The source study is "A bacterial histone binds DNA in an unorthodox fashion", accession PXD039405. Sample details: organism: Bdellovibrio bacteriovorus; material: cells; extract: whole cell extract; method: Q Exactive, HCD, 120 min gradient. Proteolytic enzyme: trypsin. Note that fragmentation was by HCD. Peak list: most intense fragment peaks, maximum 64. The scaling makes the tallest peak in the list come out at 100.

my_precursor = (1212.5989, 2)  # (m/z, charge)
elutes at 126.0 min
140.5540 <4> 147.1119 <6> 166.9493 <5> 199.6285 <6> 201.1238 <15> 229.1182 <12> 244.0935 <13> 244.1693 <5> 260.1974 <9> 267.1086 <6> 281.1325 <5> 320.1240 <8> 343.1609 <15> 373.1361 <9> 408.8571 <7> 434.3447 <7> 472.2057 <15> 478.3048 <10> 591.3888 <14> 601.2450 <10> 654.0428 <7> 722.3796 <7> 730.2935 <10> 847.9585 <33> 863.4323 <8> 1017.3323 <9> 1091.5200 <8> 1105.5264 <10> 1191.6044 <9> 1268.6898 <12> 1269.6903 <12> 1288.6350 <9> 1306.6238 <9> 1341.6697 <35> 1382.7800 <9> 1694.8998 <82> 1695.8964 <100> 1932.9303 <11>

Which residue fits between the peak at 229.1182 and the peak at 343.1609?
Gap 114.0427: asparagine (N), residue mass 114.0429.

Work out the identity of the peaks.
147.11 → y1
260.20 → y2
478.30 → y4
591.39 → y5
1268.69 → y11
1694.90 → y15
847.96 → y15++
229.12 → b2
343.16 → b3
472.21 → b4
601.25 → b5
730.29 → b6
201.12 → a2
244.09 → internal NE
373.14 → internal NEE
1269.69 → y11 isotope
1695.90 → y15 isotope

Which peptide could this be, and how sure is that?
- DLNEEEPSEIEASKFDLAFIK 99%

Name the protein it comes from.
Succinate--CoA ligase [ADP-forming] subunit beta (sucC, Q6MGW1, Bdellovibrio bacteriovorus), residues 234 to 254.

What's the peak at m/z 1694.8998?
The peak at m/z 1694.8998 belongs to y15, i.e. the last 15 residues (PSEIEASKFDLAFIK), charge 1+.